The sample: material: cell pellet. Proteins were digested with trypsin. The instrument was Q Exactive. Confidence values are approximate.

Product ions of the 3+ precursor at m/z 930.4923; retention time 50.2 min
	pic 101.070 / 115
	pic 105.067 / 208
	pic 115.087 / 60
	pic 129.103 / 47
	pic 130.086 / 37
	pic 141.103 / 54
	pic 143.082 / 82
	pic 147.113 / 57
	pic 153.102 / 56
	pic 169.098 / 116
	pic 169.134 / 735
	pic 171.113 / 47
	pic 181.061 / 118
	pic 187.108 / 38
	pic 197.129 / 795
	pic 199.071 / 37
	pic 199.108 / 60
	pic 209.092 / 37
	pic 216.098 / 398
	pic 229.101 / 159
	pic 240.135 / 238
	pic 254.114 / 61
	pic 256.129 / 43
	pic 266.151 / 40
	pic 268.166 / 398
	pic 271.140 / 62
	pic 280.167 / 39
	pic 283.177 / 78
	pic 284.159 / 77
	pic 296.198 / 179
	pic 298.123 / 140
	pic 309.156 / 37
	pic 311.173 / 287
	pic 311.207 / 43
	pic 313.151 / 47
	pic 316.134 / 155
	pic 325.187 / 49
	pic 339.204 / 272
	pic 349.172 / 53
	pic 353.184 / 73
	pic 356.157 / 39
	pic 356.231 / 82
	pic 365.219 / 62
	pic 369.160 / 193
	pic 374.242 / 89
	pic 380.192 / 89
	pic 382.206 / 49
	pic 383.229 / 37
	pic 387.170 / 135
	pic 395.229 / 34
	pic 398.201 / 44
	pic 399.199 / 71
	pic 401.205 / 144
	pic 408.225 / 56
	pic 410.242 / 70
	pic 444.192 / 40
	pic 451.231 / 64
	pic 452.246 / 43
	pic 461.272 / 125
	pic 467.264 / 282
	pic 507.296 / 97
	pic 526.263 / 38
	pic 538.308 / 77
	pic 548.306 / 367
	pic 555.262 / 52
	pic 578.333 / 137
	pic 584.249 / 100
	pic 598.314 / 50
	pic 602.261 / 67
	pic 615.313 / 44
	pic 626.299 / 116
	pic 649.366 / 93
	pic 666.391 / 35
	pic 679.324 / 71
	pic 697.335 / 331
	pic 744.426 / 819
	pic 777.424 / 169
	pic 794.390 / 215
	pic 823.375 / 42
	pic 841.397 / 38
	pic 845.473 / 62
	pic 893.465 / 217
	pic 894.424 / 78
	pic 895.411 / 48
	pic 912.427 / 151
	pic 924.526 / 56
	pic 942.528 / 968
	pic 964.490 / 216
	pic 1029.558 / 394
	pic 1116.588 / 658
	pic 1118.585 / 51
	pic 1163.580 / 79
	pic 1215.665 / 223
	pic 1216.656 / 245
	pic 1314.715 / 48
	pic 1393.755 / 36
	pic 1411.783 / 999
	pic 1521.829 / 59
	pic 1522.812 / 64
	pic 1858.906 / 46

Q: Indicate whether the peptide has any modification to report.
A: No.

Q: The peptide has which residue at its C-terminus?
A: The residue is lysine (K).

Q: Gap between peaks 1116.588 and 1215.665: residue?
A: They sit 99.077 apart, and that matches valine (V) (residue mass 99.068).

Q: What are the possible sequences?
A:
#1 SQPMSAPAAAPVAAQPVVSSPTPVSSGGLK | secure

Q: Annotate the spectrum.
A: 147.113 (y1); 374.242 (y4); 461.272 (y5); 548.306 (y6); 744.426 (y8); 845.473 (y9); 942.528 (y10); 1029.558 (y11); 1116.588 (y12); 1215.665 (y13); 1314.715 (y14); 1411.783 (y15); 216.098 (b2); 313.151 (b3); 444.192 (b4); 602.261 (b6); 841.397 (b9); 912.427 (b10); 129.103 (y1-H2O); 130.086 (y1-NH3); 356.231 (y4-H2O); 924.526 (y10-H2O); 1521.829 (y16-H2O); 1522.812 (y16-NH3); 199.071 (b2-NH3); 584.249 (b6-H2O); 823.375 (b9-H2O); 894.424 (b10-H2O); 115.087 (int. AA-CO); 141.103 (int. AP-CO); 143.082 (int. AA); 169.098 (int. AP); 169.134 (int. PV-CO); 171.113 (int. VA); 187.108 (int. VS); 197.129 (int. PV); 199.108 (int. PT); 229.101 (int. PM); 240.135 (int. APA); 256.129 (int. SAP); 266.151 (int. PVS-H2O); 268.166 (int. APV); 271.140 (int. AAQ); 284.159 (int. PVS); 296.198 (int. PVV); 298.123 (int. PMS-H2O); 311.173 (int. APAA); 316.134 (int. PMS); 325.187 (int. QPV); 339.204 (int. AAPV); 383.229 (int. PVVS); 387.170 (int. PMSA); 395.229 (int. PTPV); 408.225 (int. PAAAP); 467.264 (int. PVAAQ); 507.296 (int. PAAAPV); 555.262 (int. PMSAPA); 101.070 (Q immonium)